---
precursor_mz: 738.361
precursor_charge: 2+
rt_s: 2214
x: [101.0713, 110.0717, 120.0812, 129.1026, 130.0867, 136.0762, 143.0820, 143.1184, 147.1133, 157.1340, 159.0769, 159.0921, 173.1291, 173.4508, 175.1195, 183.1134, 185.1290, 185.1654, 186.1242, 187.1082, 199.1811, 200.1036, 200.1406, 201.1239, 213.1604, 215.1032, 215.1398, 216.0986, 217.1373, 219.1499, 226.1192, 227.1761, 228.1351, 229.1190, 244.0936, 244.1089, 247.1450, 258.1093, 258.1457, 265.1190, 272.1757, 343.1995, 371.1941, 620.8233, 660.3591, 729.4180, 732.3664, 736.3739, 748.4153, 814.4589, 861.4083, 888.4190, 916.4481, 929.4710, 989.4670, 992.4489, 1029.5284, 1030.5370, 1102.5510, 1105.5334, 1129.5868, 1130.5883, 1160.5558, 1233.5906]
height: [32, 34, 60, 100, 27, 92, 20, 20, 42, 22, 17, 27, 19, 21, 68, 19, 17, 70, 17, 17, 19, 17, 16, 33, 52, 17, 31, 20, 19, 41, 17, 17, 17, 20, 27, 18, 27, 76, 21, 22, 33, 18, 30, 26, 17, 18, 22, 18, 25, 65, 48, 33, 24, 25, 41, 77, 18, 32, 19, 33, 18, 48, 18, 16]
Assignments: [(175.1195, "y1"), (732.3664, "y7"), (861.4083, "y8"), (992.4489, "y9"), (1105.5334, "y10"), (143.0820, "b2"), (258.1093, "b3"), (371.1941, "b4"), (343.1995, "a4")]
Plausible peptides:
1) AADLLMENGAESVR	99%
Formula: C60H102N18O23S
Theoretical neutral mass: 1474.7086 Da
Backbone bonds with an ion: 7 of 13
Observed mass: 1474.707 Da

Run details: Experimental condition: organism: mouse cecal microbiota; treatment: 100% U-13C glucose labelling; medium: deoxygenated M9 medium with 0.3 g/L sodium thioglycolate; setting: anaerobic incubation. The enzyme used for digestion was trypsin. How were the spectra acquired? On Orbitrap Fusion Lumos, using HCD.